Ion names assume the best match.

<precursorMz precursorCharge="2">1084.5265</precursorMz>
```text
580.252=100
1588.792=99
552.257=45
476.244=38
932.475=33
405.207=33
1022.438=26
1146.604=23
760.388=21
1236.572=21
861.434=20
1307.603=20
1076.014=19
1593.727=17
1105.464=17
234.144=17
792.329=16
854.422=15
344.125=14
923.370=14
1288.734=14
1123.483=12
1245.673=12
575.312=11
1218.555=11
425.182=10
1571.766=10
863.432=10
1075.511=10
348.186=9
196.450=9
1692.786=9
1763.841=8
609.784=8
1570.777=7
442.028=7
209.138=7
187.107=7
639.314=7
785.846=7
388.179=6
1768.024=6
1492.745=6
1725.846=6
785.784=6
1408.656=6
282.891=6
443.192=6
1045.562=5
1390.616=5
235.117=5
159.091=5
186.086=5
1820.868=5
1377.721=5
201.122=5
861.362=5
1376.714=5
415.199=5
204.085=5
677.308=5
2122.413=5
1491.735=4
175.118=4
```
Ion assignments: 186.086 [int(GQ)]; 187.107 [int(SV)]; 201.122 [int(LS)]; 234.144 [y2]; 235.117 [int(HP)]; 344.125 [b3]; 348.186 [y3]; 388.179 [y4-NH3]; 405.207 [y4]; 415.199 [a4]; 425.182 [b4-H2O]; 443.192 [b4]; 476.244 [y5]; 552.257 [a5]; 575.312 [y6]; 580.252 [b5]; 609.784 [b11-H2O(2+)]; 677.308 [b6]; 760.388 [y8]; 792.329 [b7]; 854.422 [y17-H2O(2+)]; 861.434 [y9]; 863.432 [y17(2+)]; 923.370 [b8]; 932.475 [y10]; 1022.438 [b9]; 1045.562 [y11]; 1075.511 [prec-H2O(2+)]; 1076.014 [prec-NH3(2+)]; 1105.464 [b10-H2O]; 1123.483 [b10]; 1146.604 [y12]; 1218.555 [b11-H2O]; 1236.572 [b11]; 1245.673 [y13]; 1307.603 [b12]; 1376.714 [y14]; 1377.721 [y14 iso1]; 1408.656 [b13]; 1491.735 [y15]; 1492.745 [y15 iso1]; 1570.777 [y16-H2O]; 1571.766 [y16-NH3]; 1588.792 [y16]; 1593.727 [b15]; 1692.786 [b16]; 1725.846 [y17]; 1763.841 [b17]; 1820.868 [b18]
Assignment: C[Pyro-carbamidomethyl]LSVHPDMVTIATGQVAGNSK
How sure: 0.70
Precursor neutral mass: 2167.038 Da

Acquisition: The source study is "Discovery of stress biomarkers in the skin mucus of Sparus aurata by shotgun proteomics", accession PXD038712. organism=Sparus aurata. Experimental condition: material: skin mucus; treatment: hypoxia. Digestion: trypsin. MS/MS acquired on Q Exactive.